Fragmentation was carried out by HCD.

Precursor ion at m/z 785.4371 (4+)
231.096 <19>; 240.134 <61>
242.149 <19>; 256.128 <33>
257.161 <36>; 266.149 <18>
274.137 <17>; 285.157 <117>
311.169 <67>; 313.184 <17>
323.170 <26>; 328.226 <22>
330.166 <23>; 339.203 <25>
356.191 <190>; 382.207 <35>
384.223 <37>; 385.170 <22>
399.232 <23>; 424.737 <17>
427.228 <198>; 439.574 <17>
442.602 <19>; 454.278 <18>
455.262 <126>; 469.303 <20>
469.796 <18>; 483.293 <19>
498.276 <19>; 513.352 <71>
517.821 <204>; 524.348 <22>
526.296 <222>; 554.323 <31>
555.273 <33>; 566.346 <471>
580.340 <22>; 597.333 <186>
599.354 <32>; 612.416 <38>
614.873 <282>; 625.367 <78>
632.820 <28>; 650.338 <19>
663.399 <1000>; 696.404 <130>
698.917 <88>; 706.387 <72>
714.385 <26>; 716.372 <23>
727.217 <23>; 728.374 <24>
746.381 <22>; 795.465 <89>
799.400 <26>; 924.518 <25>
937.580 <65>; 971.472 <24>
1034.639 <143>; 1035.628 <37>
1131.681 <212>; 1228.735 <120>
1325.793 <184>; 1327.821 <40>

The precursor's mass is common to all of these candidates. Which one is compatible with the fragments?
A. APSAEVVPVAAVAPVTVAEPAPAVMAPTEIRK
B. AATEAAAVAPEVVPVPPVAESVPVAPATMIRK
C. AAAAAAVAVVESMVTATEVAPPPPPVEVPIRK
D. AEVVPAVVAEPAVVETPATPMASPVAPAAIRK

C = AAAAAAVAVVESMVTATEVAPPPPPVEVPIRK. Number of matched b and y ions: 2 for A, 0 for B, 21 for C and 1 for D.

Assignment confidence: 0.99
Peak annotations:
m/z 663.40: y12^2
m/z 566.35: y10^2
m/z 614.87: y11^2
m/z 526.30: b7
m/z 1131.68: y10
m/z 517.82: y9^2
m/z 427.23: b6
m/z 356.19: b5
m/z 597.33: b8
m/z 1325.79: y12
m/z 1034.64: y9
m/z 696.40: b9
m/z 1228.74: y11
m/z 285.16: b4
m/z 795.47: b10
m/z 698.92: y13^2
m/z 513.35: y4
m/z 937.58: y8
m/z 612.42: y5
m/z 257.16: a4
m/z 256.13: internal TAT-18
m/z 924.52: b11
m/z 330.17: internal TEV
m/z 399.23: a6
m/z 242.15: internal AAV
m/z 442.60: y12^3
m/z 231.10: internal TE
m/z 266.15: internal APP
m/z 274.14: internal TAT
m/z 313.18: internal AAAV